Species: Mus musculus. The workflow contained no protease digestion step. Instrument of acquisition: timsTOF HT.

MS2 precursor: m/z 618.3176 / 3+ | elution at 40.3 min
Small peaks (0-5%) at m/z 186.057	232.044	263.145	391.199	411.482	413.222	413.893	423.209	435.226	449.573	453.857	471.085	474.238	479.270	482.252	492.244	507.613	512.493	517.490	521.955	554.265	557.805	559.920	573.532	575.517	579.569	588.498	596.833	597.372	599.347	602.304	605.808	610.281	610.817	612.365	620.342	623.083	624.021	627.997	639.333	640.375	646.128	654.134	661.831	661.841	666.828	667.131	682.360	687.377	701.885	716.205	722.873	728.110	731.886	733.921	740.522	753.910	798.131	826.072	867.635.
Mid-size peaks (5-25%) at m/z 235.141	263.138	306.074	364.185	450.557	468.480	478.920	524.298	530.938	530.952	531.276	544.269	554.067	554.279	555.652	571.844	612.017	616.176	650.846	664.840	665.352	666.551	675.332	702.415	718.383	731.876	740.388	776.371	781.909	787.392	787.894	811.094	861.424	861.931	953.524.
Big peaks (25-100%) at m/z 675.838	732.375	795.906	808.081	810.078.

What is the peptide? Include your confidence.
YVTQFHPPHIEIQML
Certainty: 99%

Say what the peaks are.
263.15 [y2 +ML], 391.20 [y3 +Q], 530.94 [y13^3], 263.14 [b2 +YV], 364.19 [b3 +T], 492.24 [b4 +Q], 776.37 [b6 +FH], 554.28 [b9^2 +PPH], 610.82 [b10^2 +I], 675.33 [b11^2 +E], 731.88 [b12^2 +I], 795.91 [b13^2 +Q], 861.42 [b14^2 +M], 482.25 [y8-NH3^2], 474.24 [b4-H2O], 602.30 [b10-NH3^2], 666.83 [b11-NH3^2], 722.87 [b12-H2O^2], 787.39 [b13-NH3^2], 235.14 [a2], 687.38 [int PPHIEI], 718.38 [int PHIEIQ], 531.28 [y13^3 isotope], 732.38 [b12^2 isotope], 861.93 [b14^2 isotope]